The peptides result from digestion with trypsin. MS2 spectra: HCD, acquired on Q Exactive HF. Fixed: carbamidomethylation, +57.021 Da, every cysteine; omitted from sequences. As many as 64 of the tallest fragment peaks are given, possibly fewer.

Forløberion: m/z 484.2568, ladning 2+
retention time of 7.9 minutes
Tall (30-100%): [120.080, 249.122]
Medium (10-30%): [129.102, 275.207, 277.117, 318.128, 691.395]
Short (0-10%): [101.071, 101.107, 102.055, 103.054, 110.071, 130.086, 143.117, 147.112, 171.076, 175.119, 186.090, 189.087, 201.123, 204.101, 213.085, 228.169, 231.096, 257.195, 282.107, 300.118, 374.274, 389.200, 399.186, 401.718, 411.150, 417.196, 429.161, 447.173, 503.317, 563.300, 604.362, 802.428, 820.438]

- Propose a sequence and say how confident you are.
  1. FESTEVKK	99%

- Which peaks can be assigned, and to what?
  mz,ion
101.107,imm K
102.055,imm E
120.080,imm F
129.102,y1-H2O+
130.086,y1-NH3+
147.112,y1+
171.076,internal ST-H2O
189.087,internal ST
213.085,internal TE-H2O
228.169,internal VK
231.096,internal TE
249.122,a2+
257.195,y2-H2O+
275.207,y2+
277.117,b2+
300.118,internal EST-H2O
318.128,internal EST
374.274,y3+
401.718,y7-H2O++
417.196,internal STEV
447.173,internal ESTE
503.317,y4+
604.362,y5+
691.395,y6+
802.428,y7-H2O+
820.438,y7+

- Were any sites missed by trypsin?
  Total missed: 1 (after K7).

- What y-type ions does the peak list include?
  y1, y2, y3, y4, y5, y6 and y7.

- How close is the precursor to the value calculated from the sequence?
  Compared with the calculated m/z (484.2584), the error amounts to -3.3 ppm.